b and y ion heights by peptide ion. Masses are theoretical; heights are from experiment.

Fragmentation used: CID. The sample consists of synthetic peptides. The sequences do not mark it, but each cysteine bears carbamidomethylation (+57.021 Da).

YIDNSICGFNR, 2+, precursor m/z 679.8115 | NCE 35
-----
* (277.1547 0.17) = b2
* (289.1619 0.15) = y2
* (327.1448 0.01) = y5 2+
* (392.1816 0.11) = b3
* (427.2029 0.01) = y7 2+
* (436.2303 0.07) = y3
* (484.2244 0.01) = y8 2+
* (493.2518 0.50) = y4
* (506.2245 0.09) = b4
* (541.7378 0.07) = y9 2+
* (593.2566 0.17) = b5
* (598.2798 0.05) = y10 2+
* (653.2824 1.00) = y5
* (706.3406 0.14) = b6
* (766.3665 0.37) = y6
* (853.3985 0.25) = y7
* (866.3713 0.07) = b7
* (923.3928 0.01) = b8
* (967.4414 0.23) = y8
* (1070.4612 0.07) = b9
* (1082.4684 0.90) = y9
* (1184.5040 0.04) = b10
* (1195.5525 0.01) = y10
-----

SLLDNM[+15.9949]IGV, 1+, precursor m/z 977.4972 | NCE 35
-----
* (288.1918 0.01) = y3
* (314.2074 0.01) = b3
* (429.2344 0.02) = b4
* (435.2272 0.08) = y4
* (543.2773 0.05) = b5
* (549.2701 0.11) = y5
* (664.2971 0.11) = y6
* (690.3127 0.48) = b6
* (777.3811 0.46) = y7
* (803.3968 1.00) = b7
* (860.4182 0.36) = b8
* (890.4652 0.01) = y8
-----

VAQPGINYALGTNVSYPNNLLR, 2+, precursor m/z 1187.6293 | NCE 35
-----
* (396.2242 0.01) = b4
* (401.2871 0.01) = y3
* (453.2456 0.01) = b5
* (515.3300 0.01) = y4
* (566.3297 0.04) = b6
* (629.3729 0.01) = y5
* (674.3544 0.01) = y12 2+
* (680.3726 0.03) = b7
* (726.4257 1.00) = y6
* (766.4150 0.01) = y14 2+
* (843.4359 0.07) = b8
* (889.4890 0.28) = y7
* (904.9681 0.01) = y16 2+
* (914.4730 0.09) = b9
* (976.5211 0.47) = y8
* (1027.5571 0.23) = b10
* (1075.5895 0.12) = y9
* (1084.5786 0.07) = b11
* (1138.0951 0.01) = y21 2+
* (1189.6324 0.01) = y10
* (1290.6801 0.10) = y11
* (1299.6692 0.04) = b13
* (1347.7015 0.54) = y12
* (1398.7375 0.20) = b14
* (1460.7856 0.21) = y13
* (1485.7697 0.08) = b15
* (1531.8228 0.17) = y14
* (1648.8330 0.33) = b16
* (1694.8860 0.09) = y15
* (1745.8857 0.01) = b17
* (1808.9290 0.15) = y16
* (1922.0131 0.01) = y17
* (1979.0345 0.01) = y18
-----

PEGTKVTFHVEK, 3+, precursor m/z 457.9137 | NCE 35
-----
* (147.1128 0.11) = y1
* (188.1155 0.01) = y3 2+
* (227.1026 0.24) = b2
* (256.6450 0.07) = y4 2+
* (257.1370 0.01) = b5 2+
* (276.1554 0.07) = y2
* (284.1241 0.05) = b3
* (306.6712 0.14) = b6 2+
* (330.1792 0.05) = y5 2+
* (357.1951 0.09) = b7 2+
* (375.2238 0.13) = y3
* (380.7030 0.21) = y6 2+
* (385.1718 0.10) = b4
* (430.2372 0.36) = y7 2+
* (430.7292 0.36) = b8 2+
* (494.2847 0.09) = y8 2+
* (499.2587 0.30) = b9 2+
* (512.2827 0.17) = y4
* (513.2667 0.25) = b5
* (544.8086 0.03) = y9 2+
* (548.7929 0.18) = b10 2+
* (573.3193 1.00) = y10 2+
* (612.3351 0.08) = b6
* (613.3142 0.63) = b11 2+
* (637.8406 0.46) = y11 2+
* (659.3511 0.22) = y5
* (713.3828 0.03) = b7
* (760.3988 0.33) = y6
* (859.4672 0.09) = y7
* (860.4512 0.05) = b8
* (987.5622 0.01) = y8
* (997.5101 0.01) = b9
* (1096.5786 0.01) = b10
* (1145.6313 0.01) = y10
-----

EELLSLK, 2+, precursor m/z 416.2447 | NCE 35
-----
* (147.1128 0.01) = y1
* (259.0925 0.01) = b2
* (260.1969 0.11) = y2
* (287.2021 0.03) = y5 2+
* (347.2289 1.00) = y3
* (351.7234 0.01) = y6 2+
* (372.1765 0.01) = b3
* (460.3130 0.21) = y4
* (485.2606 0.01) = b4
* (572.2926 0.01) = b5
* (573.3970 0.10) = y5
* (685.3767 0.01) = b6
* (702.4396 0.01) = y6
-----

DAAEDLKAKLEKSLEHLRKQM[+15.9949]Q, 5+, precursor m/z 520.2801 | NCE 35
-----
* (187.0713 0.29) = b2
* (258.1085 0.10) = b3
* (294.1118 0.01) = y2
* (353.6869 0.01) = y5 2+
* (372.1821 0.01) = b7 2+
* (387.1510 0.04) = b4
* (400.2169 0.01) = y9 3+
* (407.7007 0.02) = b8 2+
* (410.2289 0.02) = y6 2+
* (422.1704 0.01) = y3
* (429.2276 0.18) = y10 3+
* (438.2418 0.03) = b12 3+
* (467.2524 0.05) = b13 3+
* (471.9259 0.06) = y11 3+
* (478.7584 0.13) = y7 2+
* (502.1780 0.16) = b5
* (504.9471 0.40) = b14 3+
* (514.9401 0.01) = y12 3+
* (528.2902 0.02) = b10 2+
* (543.2797 0.04) = y8 2+
* (547.9613 0.01) = b15 3+
* (550.2654 0.02) = y4
* (552.6348 0.14) = y13 3+
* (592.8115 0.05) = b11 2+
* (593.6476 0.03) = b16 3+
* (599.8217 1.00) = y9 2+
* (615.2620 0.04) = b6
* (619.0121 0.51) = y15 3+
* (631.3423 0.06) = b17 3+
* (643.3377 0.20) = y10 2+
* (656.8590 0.07) = b12 2+
* (661.7104 0.19) = y16 3+
* (683.3760 0.01) = b18 3+
* (699.4052 0.08) = y17 3+
* (700.3750 0.05) = b13 2+
* (706.3665 0.02) = y5
* (707.3852 0.06) = y11 2+
* (726.0743 0.01) = b19 3+
* (737.7474 0.18) = y18 3+
* (743.3570 0.01) = b7
* (756.9171 0.01) = b14 2+
* (768.7605 0.01) = b20 3+
* (771.9065 0.03) = y12 2+
* (804.4407 0.01) = y20 3+
* (814.3941 0.01) = b8
* (819.4506 0.01) = y6
* (821.4384 0.01) = b15 2+
* (828.4485 0.04) = y13 2+
* (892.4960 0.01) = y14 2+
* (928.0145 0.01) = y15 2+
* (942.4891 0.01) = b9
* (956.5095 0.01) = y7
* (1055.5731 0.01) = b10
* (1184.6157 0.01) = b11
-----

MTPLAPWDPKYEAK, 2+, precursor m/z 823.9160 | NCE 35
-----
* (330.1482 0.01) = b3
* (347.1925 0.01) = y3
* (425.7189 0.02) = y7 2+
* (443.2323 0.03) = b4
* (510.2558 0.03) = y4
* (514.2694 0.20) = b5
* (518.7585 0.01) = y8 2+
* (567.2849 0.05) = y9 2+
* (569.2917 0.02) = b10 2+
* (602.8035 0.12) = y10 2+
* (611.3221 0.01) = b6
* (638.3508 0.01) = y5
* (659.3455 0.03) = y11 2+
* (707.8719 1.00) = y12 2+
* (715.3447 0.01) = b12 2+
* (735.4036 0.38) = y6
* (750.8632 0.05) = b13 2+
* (758.3958 0.04) = y13 2+
* (797.4014 0.07) = b7
* (850.4305 0.03) = y7
* (912.4284 0.11) = b8
* (1009.4811 0.01) = b9
* (1036.5098 0.02) = y8
* (1133.5626 1.00) = y9
* (1137.5762 0.01) = b10
* (1204.5997 0.12) = y10
* (1300.6394 0.01) = b11
* (1317.6837 0.02) = y11
* (1414.7366 0.03) = y12
* (1429.6820 0.04) = b12
* (1500.7191 0.02) = b13
-----